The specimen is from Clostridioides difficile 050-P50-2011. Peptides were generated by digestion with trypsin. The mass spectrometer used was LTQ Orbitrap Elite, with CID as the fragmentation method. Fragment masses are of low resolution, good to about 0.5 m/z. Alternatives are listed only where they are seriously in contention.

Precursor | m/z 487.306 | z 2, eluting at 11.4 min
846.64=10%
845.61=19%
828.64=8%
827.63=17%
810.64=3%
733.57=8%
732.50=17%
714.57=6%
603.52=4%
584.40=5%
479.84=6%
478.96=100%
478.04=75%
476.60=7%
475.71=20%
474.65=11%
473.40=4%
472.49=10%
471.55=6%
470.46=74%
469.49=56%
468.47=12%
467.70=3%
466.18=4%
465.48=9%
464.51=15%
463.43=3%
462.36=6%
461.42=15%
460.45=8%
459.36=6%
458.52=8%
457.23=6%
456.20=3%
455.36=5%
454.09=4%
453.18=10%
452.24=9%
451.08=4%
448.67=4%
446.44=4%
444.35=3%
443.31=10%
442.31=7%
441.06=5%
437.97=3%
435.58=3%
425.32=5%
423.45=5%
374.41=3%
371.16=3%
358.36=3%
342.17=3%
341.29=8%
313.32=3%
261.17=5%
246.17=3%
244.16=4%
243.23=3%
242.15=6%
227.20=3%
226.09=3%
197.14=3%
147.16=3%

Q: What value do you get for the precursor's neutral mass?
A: Applying (m/z − 1.00728) × 2 yields 972.597 Da.

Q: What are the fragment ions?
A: 147.16 -> y(1), 603.52 -> y(5), 732.50 -> y(6), 845.61 -> y(7), 242.15 -> b(2), 472.49 -> b(4), 827.63 -> b(7), 714.57 -> y(6)-H2O, 455.36 -> b(4)-NH3, 810.64 -> b(7)-NH3, 478.04 -> prec-H2O 2+, 473.40 -> b(4) M+1, 733.57 -> y(6) M+1, 828.64 -> b(7) M+1, 846.64 -> y(7) M+1

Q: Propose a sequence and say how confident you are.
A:
#1 KIETLNKK, probability 0.85
#2 other, probability 0.15